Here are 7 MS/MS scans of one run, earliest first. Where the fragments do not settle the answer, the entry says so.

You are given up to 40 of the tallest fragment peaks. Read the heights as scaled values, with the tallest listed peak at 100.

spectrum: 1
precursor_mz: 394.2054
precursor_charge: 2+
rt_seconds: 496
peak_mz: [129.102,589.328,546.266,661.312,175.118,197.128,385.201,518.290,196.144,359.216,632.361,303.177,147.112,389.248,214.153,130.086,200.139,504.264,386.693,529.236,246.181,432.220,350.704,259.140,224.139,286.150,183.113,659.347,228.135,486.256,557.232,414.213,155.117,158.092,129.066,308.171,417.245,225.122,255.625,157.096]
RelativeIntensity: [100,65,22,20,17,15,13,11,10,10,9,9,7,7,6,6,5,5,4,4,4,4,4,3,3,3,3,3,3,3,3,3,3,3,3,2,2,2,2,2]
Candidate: unassigned

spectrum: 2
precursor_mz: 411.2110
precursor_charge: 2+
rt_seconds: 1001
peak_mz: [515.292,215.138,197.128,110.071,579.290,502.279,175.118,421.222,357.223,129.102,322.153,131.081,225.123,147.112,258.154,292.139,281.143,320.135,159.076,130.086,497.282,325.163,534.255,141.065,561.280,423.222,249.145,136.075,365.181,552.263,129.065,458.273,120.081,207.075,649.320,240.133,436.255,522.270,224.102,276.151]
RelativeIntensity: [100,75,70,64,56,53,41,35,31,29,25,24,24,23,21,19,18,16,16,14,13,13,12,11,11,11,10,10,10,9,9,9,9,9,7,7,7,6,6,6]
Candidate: ELGTVM(+15.99)R (0.95)
Fragment ions: 515.292 = y5-CH4SO, 215.138 = a2, 579.290 = y5, 175.118 = y1, 421.222 = y3, 357.223 = y3-CH4SO, 322.153 = y2, 225.123 = b2-H2O, 258.154 = y2-CH4SO, 281.143 = y5-H2O 2+, 561.280 = y5-H2O, 458.273 = y4-CH4SO, 522.270 = y4

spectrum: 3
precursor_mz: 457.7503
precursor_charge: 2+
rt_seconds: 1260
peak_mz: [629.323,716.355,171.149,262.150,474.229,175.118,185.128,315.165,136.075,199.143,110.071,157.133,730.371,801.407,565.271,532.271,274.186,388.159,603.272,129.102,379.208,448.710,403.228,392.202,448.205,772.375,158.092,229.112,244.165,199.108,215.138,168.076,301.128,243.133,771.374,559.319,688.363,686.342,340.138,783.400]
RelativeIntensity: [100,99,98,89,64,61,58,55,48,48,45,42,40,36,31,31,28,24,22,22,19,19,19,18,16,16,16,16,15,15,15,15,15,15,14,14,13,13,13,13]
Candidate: no confident match

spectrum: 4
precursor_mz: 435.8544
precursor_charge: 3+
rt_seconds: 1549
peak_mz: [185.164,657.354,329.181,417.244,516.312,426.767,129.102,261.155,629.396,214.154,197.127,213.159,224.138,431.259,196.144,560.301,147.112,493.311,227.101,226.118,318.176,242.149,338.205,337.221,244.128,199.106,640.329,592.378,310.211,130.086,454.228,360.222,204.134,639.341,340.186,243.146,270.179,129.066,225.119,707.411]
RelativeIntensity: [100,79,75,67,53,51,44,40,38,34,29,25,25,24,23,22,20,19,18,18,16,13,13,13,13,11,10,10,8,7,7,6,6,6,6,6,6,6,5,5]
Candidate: unidentified
Seems to contain ions of: VIPELNGK [z=2] - 147.112 = y1, 204.134 = y2, 213.159 = b2, 310.211 = b3, 318.176 = y3, 431.259 = y4, 560.301 = y5, 657.354 = y6

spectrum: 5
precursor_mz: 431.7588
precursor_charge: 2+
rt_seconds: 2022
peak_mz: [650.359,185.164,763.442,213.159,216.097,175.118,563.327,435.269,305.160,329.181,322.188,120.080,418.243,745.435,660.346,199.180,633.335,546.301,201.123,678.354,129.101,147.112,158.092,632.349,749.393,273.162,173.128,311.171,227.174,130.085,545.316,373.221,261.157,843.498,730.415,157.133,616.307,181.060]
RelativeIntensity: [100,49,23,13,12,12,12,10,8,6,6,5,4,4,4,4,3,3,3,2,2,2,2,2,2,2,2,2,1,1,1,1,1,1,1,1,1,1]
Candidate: VLSQIFR (0.98)
Fragment ions: 650.359 = y5, 185.164 = a2, 763.442 = y6, 213.159 = b2, 216.097 = internal SQ, 175.118 = y1, 563.327 = y4, 435.269 = y3, 305.160 = y2-NH3, 329.181 = internal LSQ, 322.188 = y2, 120.080 = immonium F, 418.243 = y3-NH3, 745.435 = y6-H2O, 633.335 = y5-NH3, 546.301 = y4-NH3, 201.123 = internal LS, 158.092 = y1-NH3, 632.349 = y5-H2O, 173.128 = internal LS-CO, 311.171 = internal LSQ-H2O, 545.316 = y4-H2O, 373.221 = y6-H2O 2+, 261.157 = internal IF

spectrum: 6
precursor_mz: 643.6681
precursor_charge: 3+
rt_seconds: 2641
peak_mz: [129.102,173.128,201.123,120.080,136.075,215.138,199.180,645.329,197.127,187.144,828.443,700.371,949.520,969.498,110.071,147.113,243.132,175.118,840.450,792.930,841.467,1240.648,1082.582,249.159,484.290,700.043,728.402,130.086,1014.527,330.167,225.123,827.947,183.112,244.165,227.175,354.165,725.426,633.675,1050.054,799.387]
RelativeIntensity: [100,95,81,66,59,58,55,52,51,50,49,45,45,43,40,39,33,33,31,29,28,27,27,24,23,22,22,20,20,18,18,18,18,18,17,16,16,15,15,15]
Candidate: unidentified

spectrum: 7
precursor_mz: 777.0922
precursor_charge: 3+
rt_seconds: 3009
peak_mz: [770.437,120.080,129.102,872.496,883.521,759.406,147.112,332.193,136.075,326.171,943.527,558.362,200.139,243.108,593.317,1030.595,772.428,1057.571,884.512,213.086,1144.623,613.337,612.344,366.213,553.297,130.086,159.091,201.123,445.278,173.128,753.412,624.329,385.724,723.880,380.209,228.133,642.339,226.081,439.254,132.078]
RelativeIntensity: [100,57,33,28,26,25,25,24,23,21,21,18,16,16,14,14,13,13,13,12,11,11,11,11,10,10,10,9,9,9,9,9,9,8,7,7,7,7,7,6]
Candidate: none found

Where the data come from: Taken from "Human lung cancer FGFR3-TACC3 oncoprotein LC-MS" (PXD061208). Sample origin: Homo sapiens. The study looks for interaction partners that may mediate oncogenesis driven by the FGFR3-TACC3 fusion in lung cancer. FLAG immunoprecipitates from A549 cells expressing FGFR3 or one of two FGFR3-TACC3 fusion variants (FTS, FTL) were analysed by label-free quantitative proteomics. Conditions of this sample: strain: A549; material: cell lysate immunoprecipitate; genotype: FGFR3 overexpression; extract: anti-FLAG immunoprecipitation. Enzymatic digestion was performed using trypsin. Instrument and fragmentation method: Orbitrap Exploris 480, HCD.